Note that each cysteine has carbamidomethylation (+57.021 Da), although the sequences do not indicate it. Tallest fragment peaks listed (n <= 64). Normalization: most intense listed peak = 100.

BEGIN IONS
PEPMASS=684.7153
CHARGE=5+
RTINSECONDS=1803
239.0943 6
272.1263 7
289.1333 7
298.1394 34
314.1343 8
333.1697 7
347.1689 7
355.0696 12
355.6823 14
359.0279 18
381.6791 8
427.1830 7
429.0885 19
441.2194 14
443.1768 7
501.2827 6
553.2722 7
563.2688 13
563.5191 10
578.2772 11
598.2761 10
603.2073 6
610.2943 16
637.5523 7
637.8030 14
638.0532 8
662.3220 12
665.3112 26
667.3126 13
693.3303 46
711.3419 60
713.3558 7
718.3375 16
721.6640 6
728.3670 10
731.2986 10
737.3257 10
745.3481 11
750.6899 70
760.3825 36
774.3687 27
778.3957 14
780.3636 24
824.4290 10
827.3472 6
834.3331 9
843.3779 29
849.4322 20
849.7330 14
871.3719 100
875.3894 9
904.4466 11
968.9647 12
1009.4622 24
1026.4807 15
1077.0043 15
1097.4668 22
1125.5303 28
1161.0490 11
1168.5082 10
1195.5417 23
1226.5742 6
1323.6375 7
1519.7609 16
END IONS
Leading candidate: [Acetyl]-NLREGTCPEAPTDECKPVKWCALSHHER
Estimated confidence: 90%
Chemical formula: C143H223N45O47S3
Calculated mass: 3418.5605 Da
Error: -6.0 ppm
Protein match: Serotransferrin (TF, P02787)
Location: 344-371
Measured neutral mass: 3418.540 Da
Order not fixed by the main ion series: N1-T6, P8-E9, P17-V18, H26-R28
Ion assignments: 289.1333 = int CK | 298.1394 = int PEA | 314.1343 = int PTD | 441.2194 = y3 | 443.1768 = int PTDE | 578.2772 = y4 | 598.2761 = y9++ | 603.2073 = int PTDEC | 662.3220 = y10++ | 665.3112 = y5 | 713.3558 = b6 | 718.3375 = y17+++ | 731.2986 = int PTDECK | 750.6899 = y18+++ | 760.3825 = y12++ | 774.3687 = y19+++ | 778.3957 = y6 | 824.4290 = y13++ | 849.4322 = y7 | 849.7330 = y21+++ | 904.4466 = y14++ | 968.9647 = y15++ | 1009.4622 = y8 | 1026.4807 = y16++ | 1077.0043 = y17++ | 1125.5303 = y18++ | 1161.0490 = y19++ | 1195.5417 = y9 | 1323.6375 = y10 | 1519.7609 = y12

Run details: Sample: Homo sapiens. Recorded for this sample: strain: primary adipose-derived stem cells; medium: StemPro E8 serum- and albumin-free medium; time: 24 h preconditioning; method: nanoUPLC C18 reversed phase, Q Exactive Plus, positive mode, label-free. The peptides result from digestion with trypsin. Precursors were fragmented using HCD.